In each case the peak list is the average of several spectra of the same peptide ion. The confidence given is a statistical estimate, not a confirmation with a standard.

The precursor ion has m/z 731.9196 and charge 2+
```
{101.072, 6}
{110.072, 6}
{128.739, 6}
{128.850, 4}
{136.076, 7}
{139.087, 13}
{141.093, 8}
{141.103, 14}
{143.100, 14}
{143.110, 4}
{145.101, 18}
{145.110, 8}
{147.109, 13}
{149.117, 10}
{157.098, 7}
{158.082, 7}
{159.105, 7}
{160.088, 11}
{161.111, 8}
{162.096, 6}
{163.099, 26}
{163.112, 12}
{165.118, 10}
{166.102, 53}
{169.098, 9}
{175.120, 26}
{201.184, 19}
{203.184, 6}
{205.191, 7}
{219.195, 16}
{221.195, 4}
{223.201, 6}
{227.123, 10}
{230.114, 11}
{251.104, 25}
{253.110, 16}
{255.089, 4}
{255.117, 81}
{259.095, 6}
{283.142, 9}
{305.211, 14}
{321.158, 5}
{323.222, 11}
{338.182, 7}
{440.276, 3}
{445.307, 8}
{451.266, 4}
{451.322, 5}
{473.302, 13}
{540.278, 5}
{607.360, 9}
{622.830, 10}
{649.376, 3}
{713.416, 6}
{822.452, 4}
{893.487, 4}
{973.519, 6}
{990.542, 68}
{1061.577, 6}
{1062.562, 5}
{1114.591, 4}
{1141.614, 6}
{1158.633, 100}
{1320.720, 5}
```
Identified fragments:
y1 175.120
y2 338.182
y3 451.266
y5 607.360
y7 822.452
y8 893.487
y9 990.542
y10 1061.577
b2 473.302
y2-NH3 321.158
y9-NH3 973.519
a2 445.307
Y immonium 136.076
tag ion 305.211
Sequence: [+304.2054]-PAPANTGVIYR - very high
PTMs: an iTRAQ 8-plex tag on the N-terminus
Molecular formula: C59[13C]7H107N18[15N]O18
Intensity explained: 21%
Bonds covered: 8 of 10
From protein: UDP-3-O-acyl-N-acetylglucosamine deacetylase (lpxC, P0A725)
Protein positions: 30-40
Organism: Escherichia coli

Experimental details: This one is from Escherichia coli. Fragmentation method: HCD.